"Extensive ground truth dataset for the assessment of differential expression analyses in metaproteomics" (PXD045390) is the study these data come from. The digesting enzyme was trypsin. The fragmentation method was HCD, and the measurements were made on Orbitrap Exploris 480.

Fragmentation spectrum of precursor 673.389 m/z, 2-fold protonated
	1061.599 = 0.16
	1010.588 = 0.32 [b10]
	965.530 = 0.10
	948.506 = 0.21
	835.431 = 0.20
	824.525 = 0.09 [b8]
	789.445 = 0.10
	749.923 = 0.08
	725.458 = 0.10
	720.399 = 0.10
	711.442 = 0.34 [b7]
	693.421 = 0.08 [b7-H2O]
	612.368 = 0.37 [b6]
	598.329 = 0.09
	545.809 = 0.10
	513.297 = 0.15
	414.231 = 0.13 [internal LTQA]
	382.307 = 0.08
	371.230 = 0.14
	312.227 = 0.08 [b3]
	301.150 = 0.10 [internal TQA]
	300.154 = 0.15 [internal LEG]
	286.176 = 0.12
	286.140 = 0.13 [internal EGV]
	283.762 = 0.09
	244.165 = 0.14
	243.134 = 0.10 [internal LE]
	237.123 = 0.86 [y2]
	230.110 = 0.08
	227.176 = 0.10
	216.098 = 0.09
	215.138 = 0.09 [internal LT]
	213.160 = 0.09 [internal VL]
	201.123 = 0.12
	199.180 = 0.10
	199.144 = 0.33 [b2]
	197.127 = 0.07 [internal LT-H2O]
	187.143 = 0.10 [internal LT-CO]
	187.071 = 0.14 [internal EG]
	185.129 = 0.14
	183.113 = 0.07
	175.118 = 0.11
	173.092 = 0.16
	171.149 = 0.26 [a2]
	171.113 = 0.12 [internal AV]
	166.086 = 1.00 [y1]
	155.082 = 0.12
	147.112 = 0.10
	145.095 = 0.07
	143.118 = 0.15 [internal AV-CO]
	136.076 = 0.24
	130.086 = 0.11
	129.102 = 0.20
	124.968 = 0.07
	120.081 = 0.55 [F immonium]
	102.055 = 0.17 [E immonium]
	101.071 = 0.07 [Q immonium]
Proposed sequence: VVLTQAVLEGVAF (99%)
Mods: none; Molecular formula: C63H104N14O18; Calculated monoisotopic mass: 1344.7653 Da; Bonds covered: 8 of 12; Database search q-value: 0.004; Neutral mass: 1344.763 Da